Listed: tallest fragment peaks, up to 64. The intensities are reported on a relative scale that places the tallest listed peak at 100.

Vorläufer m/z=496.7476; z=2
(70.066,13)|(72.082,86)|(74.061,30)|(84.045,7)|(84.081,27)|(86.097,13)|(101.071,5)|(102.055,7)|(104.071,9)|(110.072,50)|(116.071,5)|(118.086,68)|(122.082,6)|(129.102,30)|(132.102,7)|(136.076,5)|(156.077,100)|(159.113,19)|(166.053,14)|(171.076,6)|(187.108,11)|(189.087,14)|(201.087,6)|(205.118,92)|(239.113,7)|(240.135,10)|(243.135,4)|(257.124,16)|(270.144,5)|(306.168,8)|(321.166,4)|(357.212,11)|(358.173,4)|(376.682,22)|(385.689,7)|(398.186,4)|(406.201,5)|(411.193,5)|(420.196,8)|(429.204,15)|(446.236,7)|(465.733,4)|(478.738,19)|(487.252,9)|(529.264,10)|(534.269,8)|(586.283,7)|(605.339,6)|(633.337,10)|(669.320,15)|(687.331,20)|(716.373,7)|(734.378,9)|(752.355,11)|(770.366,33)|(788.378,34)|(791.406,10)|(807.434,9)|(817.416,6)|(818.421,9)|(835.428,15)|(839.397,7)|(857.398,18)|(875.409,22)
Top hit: KEVGDGTTSV [very strong]
Modified residues: none | Formula: C40H69N11O18 | Monoisotopic mass: 991.4822 Da | Error: -1.6 ppm | Bond coverage: 6 of 9 | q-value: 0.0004 | Species: Homo sapiens | Order not fixed by the main ion series: K1-V3, G4-D5
Fragment matches:
(70.066,13) <unknown>|(72.082,86) <immonium V>|(74.061,30) <immonium T>|(84.045,7) <immonium E-H2O>|(84.081,27) <immonium K-NH3>|(86.097,13) <unknown>|(101.071,5) <unknown>|(102.055,7) <immonium E>|(104.071,9) <unknown>|(110.072,50) <unknown>|(116.071,5) <unknown>|(118.086,68) <y1>|(122.082,6) <unknown>|(129.102,30) <unknown>|(132.102,7) <unknown>|(136.076,5) <unknown>|(156.077,100) <unknown>|(159.113,19) <unknown>|(166.053,14) <unknown>|(171.076,6) <int. TS-H2O>|(187.108,11) <y2-H2O>|(189.087,14) <int. TS>|(201.087,6) <unknown>|(205.118,92) <y2>|(239.113,7) <unknown>|(240.135,10) <b2-H2O>|(243.135,4) <unknown>|(257.124,16) <unknown>|(270.144,5) <unknown>|(306.168,8) <y3>|(321.166,4) <unknown>|(357.212,11) <b3>|(358.173,4) <unknown>|(376.682,22) <unknown>|(385.689,7) <b8-H2O(2+)>|(398.186,4) <unknown>|(406.201,5) <unknown>|(411.193,5) <unknown>|(420.196,8) <unknown>|(429.204,15) <b9-H2O(2+)>|(446.236,7) <unknown>|(465.733,4) <unknown>|(478.738,19) <unknown>|(487.252,9) <unknown>|(529.264,10) <b5>|(534.269,8) <unknown>|(586.283,7) <b6>|(605.339,6) <unknown>|(633.337,10) <unknown>|(669.320,15) <b7-H2O>|(687.331,20) <b7>|(716.373,7) <unknown>|(734.378,9) <unknown>|(752.355,11) <unknown>|(770.366,33) <b8-H2O>|(788.378,34) <b8>|(791.406,10) <unknown>|(807.434,9) <unknown>|(817.416,6) <unknown>|(818.421,9) <unknown>|(835.428,15) <unknown>|(839.397,7) <unknown>|(857.398,18) <b9-H2O>|(875.409,22) <b9>

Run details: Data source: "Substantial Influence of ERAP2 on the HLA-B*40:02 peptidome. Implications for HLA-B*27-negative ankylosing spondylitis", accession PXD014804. Source organism: Homo sapiens. Sample details: strain: HMy2.C1R transfected with HLA-B*40:02; material: B lymphoblastoid cells; extract: HLA class I-bound peptides (W6/32 immunoaffinity, acid elution). Sample preparation did not include digestion with a protease. Acquired on Q Exactive with HCD.